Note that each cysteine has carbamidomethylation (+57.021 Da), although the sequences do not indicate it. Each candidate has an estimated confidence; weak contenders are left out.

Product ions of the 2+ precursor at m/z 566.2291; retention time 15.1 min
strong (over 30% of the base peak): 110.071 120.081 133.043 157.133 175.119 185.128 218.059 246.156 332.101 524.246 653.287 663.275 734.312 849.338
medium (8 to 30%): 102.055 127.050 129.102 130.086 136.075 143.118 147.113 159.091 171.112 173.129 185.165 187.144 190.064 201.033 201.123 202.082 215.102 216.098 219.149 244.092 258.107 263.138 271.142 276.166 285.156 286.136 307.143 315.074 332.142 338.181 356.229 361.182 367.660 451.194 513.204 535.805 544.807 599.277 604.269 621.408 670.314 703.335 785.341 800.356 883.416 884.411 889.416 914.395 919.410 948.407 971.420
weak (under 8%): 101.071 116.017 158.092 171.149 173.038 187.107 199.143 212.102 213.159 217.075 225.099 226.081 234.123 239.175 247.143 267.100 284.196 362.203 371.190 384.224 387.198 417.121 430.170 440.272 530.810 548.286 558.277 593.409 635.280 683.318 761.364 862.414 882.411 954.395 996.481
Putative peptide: CGNFEYDAR (confidence 99%)
Share of listed intensity explained: 30%; Backbone bonds with an ion: 8 of 8; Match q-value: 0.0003; Cleavage: one end was not made by the enzyme; Residues whose order the peaks leave open: none
Assignments:
175.119: y_1
246.156: y_2
361.182: y_3
524.246: y_4
653.287: y_5
800.356: y_6
914.395: y_7
971.420: y_8
218.059: b_2
332.101: b_3
158.092: y_1-17
635.280: y_5-18
954.395: y_8-17
315.074: b_3-17
133.043: a_1
190.064: a_2
102.055: Imm-E
120.081: Imm-F
136.075: Imm-Y

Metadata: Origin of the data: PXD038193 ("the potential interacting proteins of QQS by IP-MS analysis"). Taxon: Arabidopsis thaliana. Sample details: material: anthers; time: flower stage 12-15; genotype: wild type; extract: anti-FLAG immunoprecipitation. Peptides were generated by digestion with trypsin. Mass spectrometer: LTQ. Fragmentation method: HCD.